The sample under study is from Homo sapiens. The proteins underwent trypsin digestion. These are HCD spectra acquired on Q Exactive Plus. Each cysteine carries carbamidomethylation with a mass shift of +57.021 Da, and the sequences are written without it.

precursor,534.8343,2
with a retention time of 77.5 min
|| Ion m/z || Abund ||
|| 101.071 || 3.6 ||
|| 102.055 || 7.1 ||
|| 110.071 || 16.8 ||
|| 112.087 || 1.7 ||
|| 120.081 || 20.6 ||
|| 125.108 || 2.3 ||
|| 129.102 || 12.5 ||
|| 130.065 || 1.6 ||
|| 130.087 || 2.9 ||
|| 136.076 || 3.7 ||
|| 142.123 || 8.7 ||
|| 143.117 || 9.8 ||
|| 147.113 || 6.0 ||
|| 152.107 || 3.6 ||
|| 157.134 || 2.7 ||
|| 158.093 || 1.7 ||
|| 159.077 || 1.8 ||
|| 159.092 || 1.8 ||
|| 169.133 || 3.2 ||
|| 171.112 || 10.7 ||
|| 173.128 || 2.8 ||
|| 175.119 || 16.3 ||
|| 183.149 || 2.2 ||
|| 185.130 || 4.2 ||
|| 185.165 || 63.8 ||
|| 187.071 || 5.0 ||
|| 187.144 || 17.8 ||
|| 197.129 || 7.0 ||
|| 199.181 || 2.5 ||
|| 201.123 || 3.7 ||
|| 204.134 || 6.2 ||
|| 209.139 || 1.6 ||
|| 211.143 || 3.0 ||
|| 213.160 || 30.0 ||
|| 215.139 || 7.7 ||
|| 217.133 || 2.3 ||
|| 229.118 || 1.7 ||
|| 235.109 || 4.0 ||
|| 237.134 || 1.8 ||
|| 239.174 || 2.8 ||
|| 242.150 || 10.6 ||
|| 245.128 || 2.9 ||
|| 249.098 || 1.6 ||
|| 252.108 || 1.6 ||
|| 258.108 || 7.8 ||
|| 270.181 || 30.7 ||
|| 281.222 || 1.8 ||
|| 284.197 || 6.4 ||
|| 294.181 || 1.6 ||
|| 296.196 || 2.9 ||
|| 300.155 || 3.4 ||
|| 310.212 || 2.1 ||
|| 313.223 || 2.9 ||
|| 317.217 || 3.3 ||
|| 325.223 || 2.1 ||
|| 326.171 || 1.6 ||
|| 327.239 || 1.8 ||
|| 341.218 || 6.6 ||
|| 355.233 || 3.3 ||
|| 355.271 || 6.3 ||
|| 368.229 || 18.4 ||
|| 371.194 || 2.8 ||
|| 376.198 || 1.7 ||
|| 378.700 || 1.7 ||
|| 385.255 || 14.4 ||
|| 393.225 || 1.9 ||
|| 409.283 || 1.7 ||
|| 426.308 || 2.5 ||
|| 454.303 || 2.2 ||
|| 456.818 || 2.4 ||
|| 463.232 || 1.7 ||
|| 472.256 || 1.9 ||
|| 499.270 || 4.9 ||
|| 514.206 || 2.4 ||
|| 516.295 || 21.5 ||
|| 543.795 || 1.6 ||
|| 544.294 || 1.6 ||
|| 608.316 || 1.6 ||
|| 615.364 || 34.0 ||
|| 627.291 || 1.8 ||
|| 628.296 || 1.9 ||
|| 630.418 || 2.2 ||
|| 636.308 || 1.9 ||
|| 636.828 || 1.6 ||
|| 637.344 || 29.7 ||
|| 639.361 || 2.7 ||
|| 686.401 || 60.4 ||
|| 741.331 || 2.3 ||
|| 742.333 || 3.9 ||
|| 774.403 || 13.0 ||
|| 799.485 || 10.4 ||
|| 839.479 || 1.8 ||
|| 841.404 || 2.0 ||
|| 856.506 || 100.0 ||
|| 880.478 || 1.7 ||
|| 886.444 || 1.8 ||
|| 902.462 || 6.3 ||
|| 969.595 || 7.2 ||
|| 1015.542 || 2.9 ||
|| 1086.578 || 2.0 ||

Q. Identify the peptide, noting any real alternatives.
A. VLGLAVMPLR
Confidence: 0.99

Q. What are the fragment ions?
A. 112.087: Imm-R-17, 143.117: int. LG-28, 157.134: int. LA-28, 158.093: y1-17, 171.112: int. LG, 175.119: y1, 183.149: int. PL-28, 185.130: int. LA, 185.165: a2, 211.143: int. PL, 213.160: b2, 242.150: int. GLA, 270.181: b3, 284.197: int. LGL, 341.218: int. GLAV, 355.233: int. LGLA, 368.229: y3-17, 385.255: y3, 426.308: a5, 454.303: b5, 499.270: y4-17, 516.295: y4, 615.364: y5, 686.401: y6, 799.485: y7, 839.479: y8-17, 856.506: y8, 969.595: y9
Another precursor seems to contribute: DFNHINVELSLLGK/3 at m/z 533.62, with 147.113: y1, 204.134: y2, 317.217: y3, 514.206: b4, 627.291: b5, 630.418: y6, 741.331: b6